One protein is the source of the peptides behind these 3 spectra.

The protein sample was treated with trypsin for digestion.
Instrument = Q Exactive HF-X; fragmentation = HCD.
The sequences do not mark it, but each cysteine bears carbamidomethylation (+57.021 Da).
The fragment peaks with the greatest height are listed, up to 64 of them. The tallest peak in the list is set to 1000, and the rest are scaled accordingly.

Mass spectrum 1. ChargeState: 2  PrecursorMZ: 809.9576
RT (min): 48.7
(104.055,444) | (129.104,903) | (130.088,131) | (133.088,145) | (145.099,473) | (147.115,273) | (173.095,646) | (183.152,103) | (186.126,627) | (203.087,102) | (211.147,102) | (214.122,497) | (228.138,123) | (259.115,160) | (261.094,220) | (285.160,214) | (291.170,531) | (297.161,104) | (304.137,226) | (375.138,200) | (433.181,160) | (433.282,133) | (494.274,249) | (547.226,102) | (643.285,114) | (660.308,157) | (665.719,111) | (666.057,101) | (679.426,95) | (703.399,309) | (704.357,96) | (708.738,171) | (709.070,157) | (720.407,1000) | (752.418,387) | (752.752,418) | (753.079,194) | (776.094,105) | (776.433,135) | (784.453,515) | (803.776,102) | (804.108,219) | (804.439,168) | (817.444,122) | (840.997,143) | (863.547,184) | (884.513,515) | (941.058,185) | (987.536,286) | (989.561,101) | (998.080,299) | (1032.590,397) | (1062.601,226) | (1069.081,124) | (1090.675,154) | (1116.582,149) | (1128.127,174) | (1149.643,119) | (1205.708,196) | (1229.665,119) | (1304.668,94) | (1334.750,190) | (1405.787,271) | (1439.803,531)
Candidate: NVAEDGGIALFVGTKK - 0.99
Matched peaks:
  147.115 y1
  433.282 y4
  679.426 y6
  863.547 y8
  1090.675 y11
  1205.708 y12
  1334.750 y13
  1405.787 y14
  703.399 y14++
  214.122 b2
  285.160 b3
  129.104 y1-H2O
  130.088 y1-NH3
  186.126 a2
  228.138 int(GGI)

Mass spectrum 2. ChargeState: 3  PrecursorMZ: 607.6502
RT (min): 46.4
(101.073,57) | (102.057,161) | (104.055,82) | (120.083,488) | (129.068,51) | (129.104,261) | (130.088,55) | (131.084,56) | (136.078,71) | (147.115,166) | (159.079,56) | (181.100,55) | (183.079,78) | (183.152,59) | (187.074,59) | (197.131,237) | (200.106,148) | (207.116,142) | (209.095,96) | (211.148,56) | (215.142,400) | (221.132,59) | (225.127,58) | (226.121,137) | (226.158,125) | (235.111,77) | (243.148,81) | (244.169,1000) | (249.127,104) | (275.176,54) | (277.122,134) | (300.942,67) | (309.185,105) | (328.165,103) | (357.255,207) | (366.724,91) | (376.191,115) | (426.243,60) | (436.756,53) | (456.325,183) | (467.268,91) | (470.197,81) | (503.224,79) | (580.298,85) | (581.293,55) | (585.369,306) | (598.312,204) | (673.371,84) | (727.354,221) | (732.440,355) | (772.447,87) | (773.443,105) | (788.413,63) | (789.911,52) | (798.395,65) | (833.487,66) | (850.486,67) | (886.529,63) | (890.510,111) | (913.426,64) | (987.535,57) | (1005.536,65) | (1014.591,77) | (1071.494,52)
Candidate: EINKMEADGTFEVLPK - 0.99
Matched peaks:
  147.115 y1
  244.169 y2
  357.255 y3
  456.325 y4
  585.369 y5
  732.440 y6
  366.724 y6++
  833.487 y7
  890.510 y8
  1005.536 y9
  789.911 y14++
  129.104 y1-H2O
  130.088 y1-NH3
  226.158 y2-H2O
  436.756 y8-H2O++
  987.535 y9-H2O
  225.127 b2-H2O
  467.268 b4-H2O
  598.312 b5-H2O
  727.354 b6-H2O
  798.395 b7-H2O
  913.426 b8-H2O
  1071.494 b10-H2O
  102.057 a1
  215.142 a2
  131.084 int(GT-CO)
  159.079 int(GT)
  183.152 int(LP-CO)
  187.074 int(AD)
  211.148 int(LP)
  221.132 int(TF-CO)
  243.148 int(NK)
  249.127 int(TF)
  277.122 int(FE)
  376.191 int(FEV)
  104.055 immonium M
  120.083 immonium F

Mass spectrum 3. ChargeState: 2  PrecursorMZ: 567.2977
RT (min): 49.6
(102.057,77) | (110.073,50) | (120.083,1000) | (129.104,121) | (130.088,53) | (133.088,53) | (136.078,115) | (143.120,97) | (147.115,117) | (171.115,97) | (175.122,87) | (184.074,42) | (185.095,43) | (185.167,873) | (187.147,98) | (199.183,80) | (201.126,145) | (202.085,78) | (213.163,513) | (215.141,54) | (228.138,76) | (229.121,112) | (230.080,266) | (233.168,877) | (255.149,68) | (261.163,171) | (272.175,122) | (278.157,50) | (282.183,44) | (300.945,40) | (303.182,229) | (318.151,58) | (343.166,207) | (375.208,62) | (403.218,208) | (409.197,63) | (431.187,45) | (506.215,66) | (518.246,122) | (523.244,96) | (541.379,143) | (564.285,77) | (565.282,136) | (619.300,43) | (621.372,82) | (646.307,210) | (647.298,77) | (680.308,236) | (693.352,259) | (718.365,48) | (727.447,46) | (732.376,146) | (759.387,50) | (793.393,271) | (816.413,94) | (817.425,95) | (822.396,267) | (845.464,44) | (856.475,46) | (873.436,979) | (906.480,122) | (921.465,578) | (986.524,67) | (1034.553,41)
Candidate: FLGGIQDMPR - 0.99
Matched peaks:
  175.122 y1
  272.175 y2
  403.218 y3
  518.246 y4
  646.307 y5
  759.387 y6
  816.413 y7
  873.436 y8
  986.524 y9
  261.163 b2
  375.208 b4
  255.149 y2-NH3
  233.168 a2
  228.138 int(LGG)
  120.083 immonium F
Further peaks fit a co-eluting peptide: NDLLDFDQR, charge 2, m/z 568.28; its peaks: b2 230.080, y2 303.182, b3 343.166, y4 565.282, y5 680.308, y6 793.393, y7 906.480

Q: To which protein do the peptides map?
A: Small ribosomal subunit protein uS2 (rpsB, A0A2R7ZZQ9, Carnobacterium divergens).

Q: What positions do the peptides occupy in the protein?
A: NVAEDGGIALFVGTKK (59-74), EINKMEADGTFEVLPK (116-131), FLGGIQDMPR (147-156).

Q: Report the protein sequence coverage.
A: 42 of its 263 residues (16%).